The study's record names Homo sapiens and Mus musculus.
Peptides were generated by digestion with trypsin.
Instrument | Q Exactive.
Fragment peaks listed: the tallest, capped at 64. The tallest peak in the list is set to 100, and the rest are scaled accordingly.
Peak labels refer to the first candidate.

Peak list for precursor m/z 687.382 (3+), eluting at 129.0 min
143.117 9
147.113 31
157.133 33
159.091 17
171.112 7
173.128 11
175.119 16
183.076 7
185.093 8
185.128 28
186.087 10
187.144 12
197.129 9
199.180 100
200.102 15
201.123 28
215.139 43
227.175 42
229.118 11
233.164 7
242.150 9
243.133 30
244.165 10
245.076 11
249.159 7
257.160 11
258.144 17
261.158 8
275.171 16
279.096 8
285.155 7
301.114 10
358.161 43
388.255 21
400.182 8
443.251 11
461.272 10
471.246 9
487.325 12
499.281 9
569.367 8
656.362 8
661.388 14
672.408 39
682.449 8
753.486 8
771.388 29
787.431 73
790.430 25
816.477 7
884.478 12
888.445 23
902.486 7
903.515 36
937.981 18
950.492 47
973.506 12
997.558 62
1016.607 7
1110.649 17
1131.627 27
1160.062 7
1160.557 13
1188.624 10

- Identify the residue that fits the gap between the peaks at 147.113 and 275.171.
  The step is 128.058; glutamine (Q) has residue mass 128.059 and matches it.

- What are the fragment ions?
  147.113 = y1, 275.171 = y2, 388.255 = y3, 487.325 = y4, 244.165 = y4(2+), 672.408 = y6, 787.431 = y7, 950.492 = y8, 227.175 = b2, 569.367 = b5, 682.449 = b6, 753.486 = b7, 997.558 = b9, 499.281 = b9(2+), 1110.649 = b10, 257.160 = y2-18, 258.144 = y2-17, 884.478 = b16-18(2+), 199.180 = a2, 157.133 = int. LA-28, 185.128 = int. LA, 186.087 = int. GQ, 201.123 = int. DL-28, 229.118 = int. DL, 242.150 = int. LQ, 245.076 = int. ED, 279.096 = int. YD, 285.155 = int. GQV, 301.114 = int. DGQ, 358.161 = int. EDL, 400.182 = int. DGQV

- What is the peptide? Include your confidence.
  IIVKDLAEDLYDGQVLQK (0.99)

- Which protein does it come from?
  Alpha-parvin (PARVA, Q9NVD7, Homo sapiens), residues 114 to 131; the same sequence is also encoded elsewhere (other genes: 1).

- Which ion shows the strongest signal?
  Ion: a2. m/z: 199.180. Corresponds to the first 2 residues (II), charge 1+, minus CO.

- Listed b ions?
  b2, b5, b6, b7, b9 and b10.

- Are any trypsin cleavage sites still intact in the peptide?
  The chain stayed uncut after K4, which makes 1.